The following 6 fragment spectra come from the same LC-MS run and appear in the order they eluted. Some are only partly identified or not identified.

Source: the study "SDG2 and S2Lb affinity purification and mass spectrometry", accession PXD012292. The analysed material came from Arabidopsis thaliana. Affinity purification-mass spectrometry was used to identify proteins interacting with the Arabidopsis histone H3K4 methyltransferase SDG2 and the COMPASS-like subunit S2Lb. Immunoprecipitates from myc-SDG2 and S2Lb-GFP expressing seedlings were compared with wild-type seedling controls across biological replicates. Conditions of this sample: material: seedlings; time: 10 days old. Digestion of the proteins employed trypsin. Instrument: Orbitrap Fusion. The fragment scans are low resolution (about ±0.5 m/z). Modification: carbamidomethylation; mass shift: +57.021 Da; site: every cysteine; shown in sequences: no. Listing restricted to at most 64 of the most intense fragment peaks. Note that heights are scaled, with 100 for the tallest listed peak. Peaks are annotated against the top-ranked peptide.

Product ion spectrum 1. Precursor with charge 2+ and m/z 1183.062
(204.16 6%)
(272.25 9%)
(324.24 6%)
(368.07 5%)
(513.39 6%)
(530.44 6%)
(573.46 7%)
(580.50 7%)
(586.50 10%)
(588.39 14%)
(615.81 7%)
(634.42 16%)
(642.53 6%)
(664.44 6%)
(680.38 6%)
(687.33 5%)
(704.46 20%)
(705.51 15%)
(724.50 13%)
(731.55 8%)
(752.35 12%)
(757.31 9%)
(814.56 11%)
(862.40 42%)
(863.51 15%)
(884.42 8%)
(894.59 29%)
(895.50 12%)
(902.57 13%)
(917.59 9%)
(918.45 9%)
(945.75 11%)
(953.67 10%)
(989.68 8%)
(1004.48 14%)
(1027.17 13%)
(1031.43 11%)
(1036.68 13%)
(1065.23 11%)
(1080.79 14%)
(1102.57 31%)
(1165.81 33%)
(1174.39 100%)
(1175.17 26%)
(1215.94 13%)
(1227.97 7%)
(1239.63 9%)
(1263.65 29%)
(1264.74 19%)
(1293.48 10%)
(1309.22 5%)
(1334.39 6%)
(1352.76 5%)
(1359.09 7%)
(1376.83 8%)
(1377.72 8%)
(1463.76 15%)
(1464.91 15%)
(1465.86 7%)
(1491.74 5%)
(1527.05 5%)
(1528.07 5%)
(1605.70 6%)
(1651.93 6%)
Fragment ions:
y7-NH3 731.55
y9-H2O 884.42
y9 902.57
y10 989.68
b10 1102.57
prec-H2O 2+ 1174.39
b11 1239.63
y12 1263.65
y12 iso1 1264.74
b12 1376.83
b13 1463.76
b13 iso1 1464.91
Rank 1: RTASYSSYADHHSPGLTTQGTK
Certainty: tentative
Observed mass: 2364.109 Da

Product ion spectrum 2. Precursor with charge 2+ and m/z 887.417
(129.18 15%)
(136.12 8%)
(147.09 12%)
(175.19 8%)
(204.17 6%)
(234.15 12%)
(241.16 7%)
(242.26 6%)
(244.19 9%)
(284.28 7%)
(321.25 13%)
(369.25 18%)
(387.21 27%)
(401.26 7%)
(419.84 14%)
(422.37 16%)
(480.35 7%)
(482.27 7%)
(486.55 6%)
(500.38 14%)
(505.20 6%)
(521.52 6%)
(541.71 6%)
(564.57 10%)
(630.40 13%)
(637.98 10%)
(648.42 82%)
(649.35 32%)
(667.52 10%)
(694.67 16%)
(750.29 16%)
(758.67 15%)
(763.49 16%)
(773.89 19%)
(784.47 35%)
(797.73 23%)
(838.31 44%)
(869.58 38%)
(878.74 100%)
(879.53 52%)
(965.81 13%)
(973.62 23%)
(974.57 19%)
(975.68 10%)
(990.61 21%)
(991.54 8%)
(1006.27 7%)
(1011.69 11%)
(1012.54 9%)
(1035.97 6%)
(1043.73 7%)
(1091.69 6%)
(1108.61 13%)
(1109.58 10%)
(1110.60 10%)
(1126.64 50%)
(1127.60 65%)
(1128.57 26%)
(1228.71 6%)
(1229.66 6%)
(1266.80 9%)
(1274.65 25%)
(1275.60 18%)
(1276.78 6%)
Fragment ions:
y1-H2O 129.18
y1 147.09
y2 234.15
b2-H2O 241.16
y3 321.25
b3-H2O 369.25
b3 387.21
y4 422.37
b4-H2O 482.27
b4 500.38
y10 2+ 564.57
b5-NH3 or y6-H2O 630.40
y11 2+ 637.98
y6 648.42
y6 iso1 649.35
y12 2+ 694.67
y13 2+ 758.67
y7 763.49
b6 784.47
prec-H2O 2+ 878.74
y9-NH3 973.62
y9 990.61
y9 iso1 991.54
b8 1011.69
b9-H2O 1108.61
b9 1126.64
y10 1127.60
y10 iso1 1128.57
y11 1274.65
y11 iso1 1275.60
Rank 1: EEQIFHVQDPETSSK
Certainty: firm
Observed mass: 1772.819 Da; Residues the ladder does not order: V7-Q8, P10-E11

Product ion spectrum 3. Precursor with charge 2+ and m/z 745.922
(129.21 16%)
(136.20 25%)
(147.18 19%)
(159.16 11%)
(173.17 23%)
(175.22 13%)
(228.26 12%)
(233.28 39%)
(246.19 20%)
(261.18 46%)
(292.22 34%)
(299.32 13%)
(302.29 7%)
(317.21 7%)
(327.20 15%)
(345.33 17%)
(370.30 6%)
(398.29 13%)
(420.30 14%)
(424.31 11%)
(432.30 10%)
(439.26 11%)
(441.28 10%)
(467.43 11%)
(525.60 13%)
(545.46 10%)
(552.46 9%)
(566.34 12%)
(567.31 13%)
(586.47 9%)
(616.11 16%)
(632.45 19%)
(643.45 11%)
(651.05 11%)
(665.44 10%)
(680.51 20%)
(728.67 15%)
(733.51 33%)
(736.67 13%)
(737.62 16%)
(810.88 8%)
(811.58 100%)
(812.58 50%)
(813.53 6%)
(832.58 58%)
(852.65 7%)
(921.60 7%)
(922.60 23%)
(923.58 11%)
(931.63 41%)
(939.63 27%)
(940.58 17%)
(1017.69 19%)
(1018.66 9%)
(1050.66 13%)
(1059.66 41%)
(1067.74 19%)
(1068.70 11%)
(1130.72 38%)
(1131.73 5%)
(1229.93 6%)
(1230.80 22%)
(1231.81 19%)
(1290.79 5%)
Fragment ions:
y1-H2O 129.21
imm. Y 136.20
y1 147.18
y2-H2O 228.26
a2 233.28
y2 246.19
b2 261.18
y3 345.33
b3 424.31
y4-NH3 441.28
b4 552.46
y5 586.47
y10 2+ 616.11
b5 680.51
y7 811.58
y7 iso1 812.58
y8-H2O 921.60
y8-NH3 922.60
y8-NH3 iso1 923.58
y8 939.63
y8 iso1 940.58
y9-NH3 1050.66
y9 1067.74
y9 iso1 1068.70
y10 1230.80
y10 iso1 1231.81
Rank 1: IFYQQPQQLVVK
Certainty: firm
Observed mass: 1489.829 Da; Residues the ladder does not order: I1-F2, P6-Q7, Q8-L9

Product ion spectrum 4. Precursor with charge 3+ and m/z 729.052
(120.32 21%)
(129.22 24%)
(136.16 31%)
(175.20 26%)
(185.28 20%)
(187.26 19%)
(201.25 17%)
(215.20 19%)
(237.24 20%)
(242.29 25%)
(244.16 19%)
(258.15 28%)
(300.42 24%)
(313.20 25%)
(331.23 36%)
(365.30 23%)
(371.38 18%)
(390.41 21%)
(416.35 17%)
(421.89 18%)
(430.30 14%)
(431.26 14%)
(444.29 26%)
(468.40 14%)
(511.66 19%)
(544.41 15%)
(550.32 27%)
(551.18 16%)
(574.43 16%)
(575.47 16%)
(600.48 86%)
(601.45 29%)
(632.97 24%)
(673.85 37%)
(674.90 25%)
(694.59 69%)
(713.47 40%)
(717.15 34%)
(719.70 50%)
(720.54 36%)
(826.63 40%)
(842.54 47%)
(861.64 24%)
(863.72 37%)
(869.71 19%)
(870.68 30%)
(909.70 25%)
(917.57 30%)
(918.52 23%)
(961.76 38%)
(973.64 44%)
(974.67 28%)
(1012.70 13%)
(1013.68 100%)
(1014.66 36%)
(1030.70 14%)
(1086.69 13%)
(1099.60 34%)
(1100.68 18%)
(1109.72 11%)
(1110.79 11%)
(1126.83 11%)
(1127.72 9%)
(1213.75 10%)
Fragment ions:
y1 175.20
b7 2+ 365.30
y4 390.41
b8 2+ 421.89
b10 2+ 550.32
y6 600.48
y6 iso1 601.45
y7 713.47
y8 826.63
b8 842.54
y9 973.64
y9 iso1 974.67
y10 1086.69
b10 1099.60
b10 iso1 1100.68
Rank 1: HASNTFAIQEIM(+15.99)ILPIGASR
Certainty: firm
Observed mass: 2184.134 Da; Residues the ladder does not order: H1-A7, Q9-E10, P15-I16, G17-S19

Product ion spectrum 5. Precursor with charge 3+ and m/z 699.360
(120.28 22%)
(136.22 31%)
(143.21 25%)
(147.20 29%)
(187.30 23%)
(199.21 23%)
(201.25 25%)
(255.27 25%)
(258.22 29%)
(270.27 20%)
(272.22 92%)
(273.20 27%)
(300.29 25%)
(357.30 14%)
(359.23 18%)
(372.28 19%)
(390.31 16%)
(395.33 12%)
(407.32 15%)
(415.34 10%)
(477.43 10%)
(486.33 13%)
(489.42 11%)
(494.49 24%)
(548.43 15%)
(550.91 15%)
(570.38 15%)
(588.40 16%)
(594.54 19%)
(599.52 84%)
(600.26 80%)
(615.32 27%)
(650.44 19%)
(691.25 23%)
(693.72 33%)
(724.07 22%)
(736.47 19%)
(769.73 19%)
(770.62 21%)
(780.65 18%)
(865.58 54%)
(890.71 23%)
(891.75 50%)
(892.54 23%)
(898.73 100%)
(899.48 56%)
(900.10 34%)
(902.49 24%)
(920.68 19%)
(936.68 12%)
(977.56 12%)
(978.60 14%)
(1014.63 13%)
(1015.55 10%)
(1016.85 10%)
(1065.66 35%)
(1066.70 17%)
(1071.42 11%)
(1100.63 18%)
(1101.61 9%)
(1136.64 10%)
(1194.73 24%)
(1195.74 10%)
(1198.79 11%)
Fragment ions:
imm. F 120.28
a2 143.21
y1 147.20
b3 272.22
y3-NH3 390.31
y3 407.32
b5 489.42
y4 494.49
b11-H2O 2+ 550.91
b6-H2O 570.38
b6 588.40
prec-H2O 3+ 693.72
y6 736.47
y7 865.58
b9 902.49
y8 978.60
y9 1065.66
y9 iso1 1066.70
y10 1194.73
y10 iso1 1195.74
Rank 1: AVTCGVTNVESIEELSFIK
Certainty: firm
Observed mass: 2095.058 Da; Residues the ladder does not order: A1-T3, C4-G5, T7-V9, E14-L15, F17-I18

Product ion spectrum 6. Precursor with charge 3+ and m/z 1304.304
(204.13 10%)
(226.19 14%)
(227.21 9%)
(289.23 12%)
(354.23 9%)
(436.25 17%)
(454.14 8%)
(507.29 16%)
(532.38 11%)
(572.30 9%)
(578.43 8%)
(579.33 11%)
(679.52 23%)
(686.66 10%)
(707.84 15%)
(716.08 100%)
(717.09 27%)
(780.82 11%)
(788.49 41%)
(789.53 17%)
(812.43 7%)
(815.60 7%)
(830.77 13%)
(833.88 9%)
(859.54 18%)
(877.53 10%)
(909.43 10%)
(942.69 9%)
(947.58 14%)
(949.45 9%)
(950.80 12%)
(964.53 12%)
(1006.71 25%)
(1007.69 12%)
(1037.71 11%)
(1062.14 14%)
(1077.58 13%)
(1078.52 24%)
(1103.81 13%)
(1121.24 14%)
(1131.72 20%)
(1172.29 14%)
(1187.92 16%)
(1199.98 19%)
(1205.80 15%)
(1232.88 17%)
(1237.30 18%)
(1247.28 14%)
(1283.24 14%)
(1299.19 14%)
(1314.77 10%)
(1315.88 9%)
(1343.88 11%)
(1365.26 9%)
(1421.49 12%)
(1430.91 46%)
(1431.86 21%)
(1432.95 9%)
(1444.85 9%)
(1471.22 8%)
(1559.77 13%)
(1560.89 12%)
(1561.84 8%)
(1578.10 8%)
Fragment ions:
y3 289.23
y4 436.25
b4-H2O 454.14
y5 507.29
y6 578.43
y14 2+ 716.08
y8 788.49
y8 iso1 789.53
b7 815.60
y9 859.54
y10 1006.71
y10 iso1 1007.69
y21 2+ 1037.71
y11 1077.58
y12 1205.80
y26 2+ 1283.24
y14 1430.91
y14 iso1 1431.86
y15 1559.77
y15 iso1 1560.89
Rank 1: VDKETLEM(+15.99)LASLGMSDTSGISAVEPQQAM(+15.99)APIAAFGGR
Certainty: fair
Other contenders: VDKETLEMLASLGM(+15.99)SDTSGISAVEPQQAM(+15.99)APIAAFGGR - speculative
The site of the modification is ambiguous.
Observed mass: 3909.890 Da